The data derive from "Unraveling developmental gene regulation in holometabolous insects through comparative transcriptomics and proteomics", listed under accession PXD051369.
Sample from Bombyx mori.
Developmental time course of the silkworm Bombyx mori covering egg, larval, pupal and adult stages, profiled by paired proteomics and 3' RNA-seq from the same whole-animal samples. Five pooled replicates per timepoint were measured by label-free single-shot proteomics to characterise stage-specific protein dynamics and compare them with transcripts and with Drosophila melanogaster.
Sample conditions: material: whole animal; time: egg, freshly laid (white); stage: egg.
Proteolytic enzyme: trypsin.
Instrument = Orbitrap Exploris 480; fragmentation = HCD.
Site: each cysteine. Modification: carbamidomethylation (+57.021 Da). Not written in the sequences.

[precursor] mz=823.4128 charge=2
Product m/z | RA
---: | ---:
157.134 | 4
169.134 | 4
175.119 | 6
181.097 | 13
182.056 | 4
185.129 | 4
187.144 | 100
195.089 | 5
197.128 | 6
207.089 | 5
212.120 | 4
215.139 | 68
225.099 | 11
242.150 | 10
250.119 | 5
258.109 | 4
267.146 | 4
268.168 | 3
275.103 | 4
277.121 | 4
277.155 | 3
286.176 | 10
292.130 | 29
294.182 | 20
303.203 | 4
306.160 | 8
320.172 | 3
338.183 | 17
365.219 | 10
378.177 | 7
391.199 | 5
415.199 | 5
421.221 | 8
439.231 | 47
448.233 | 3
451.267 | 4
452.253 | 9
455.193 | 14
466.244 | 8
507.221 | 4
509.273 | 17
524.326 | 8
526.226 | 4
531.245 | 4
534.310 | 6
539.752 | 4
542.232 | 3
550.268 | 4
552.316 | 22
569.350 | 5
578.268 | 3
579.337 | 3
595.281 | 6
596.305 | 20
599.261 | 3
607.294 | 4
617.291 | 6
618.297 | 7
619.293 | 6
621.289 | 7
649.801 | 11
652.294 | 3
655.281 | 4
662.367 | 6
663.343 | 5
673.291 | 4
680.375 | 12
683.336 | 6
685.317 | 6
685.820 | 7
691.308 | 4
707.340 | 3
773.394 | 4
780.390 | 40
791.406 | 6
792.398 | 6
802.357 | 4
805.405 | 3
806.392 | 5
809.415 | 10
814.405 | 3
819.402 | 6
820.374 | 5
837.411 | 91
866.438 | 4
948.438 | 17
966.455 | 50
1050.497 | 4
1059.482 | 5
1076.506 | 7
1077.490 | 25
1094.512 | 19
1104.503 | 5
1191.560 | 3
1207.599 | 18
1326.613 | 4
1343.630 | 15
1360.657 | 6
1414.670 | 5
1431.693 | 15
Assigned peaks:
- a2+, 187.144
- y9+, 837.411
- b2+, 215.139
- y10+, 966.455
- b4+, 439.231
- y8+, 780.390
- y11-NH3+, 1077.490
- b5+, 552.316
- y6+, 596.305
- y2+, 294.182
- y11+, 1094.512
- y12+, 1207.599
- y10-H2O+, 948.438
- internal LAH[Oxidation], 338.183
- y5+, 509.273
- y14+, 1431.693
- y13-NH3+, 1343.630
- b6+, 680.375
- internal AH[Oxidation], 225.099
- b3+, 286.176
- y3+, 365.219
- internal LQ, 242.150
- b7+, 809.415
- y4+, 452.253
- internal AH[Oxidation]LQ, 466.244
- b4-H2O+, 421.221
- y11-H2O+, 1076.506
- b2-H2O+, 197.128
- y9-H2O+, 819.402
- y13+, 1360.657
- b6-H2O+, 662.367
- b7-NH3+, 792.398
- b7-H2O+, 791.406
- y7+, 683.336
- b6-NH3+, 663.343
- y14-NH3+, 1414.670
- internal QE, 258.109
- internal LAH[Oxidation]L, 451.267
- internal LA, 185.129
- b8+, 866.438
- internal LA-CO, 157.134
- internal H[Oxidation]L, 267.146
- b3-H2O+, 268.168
- y2-NH3+, 277.155
- prec-H2O++, 814.405
- y14-H2O++, 707.340
Matches: {"TLAH[Oxidation]LQEGPSSGSAFK": 0.90}
Mods: oxidation on H4 | Error: +0.2 ppm | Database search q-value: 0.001 | Neutral mass: 1644.811 Da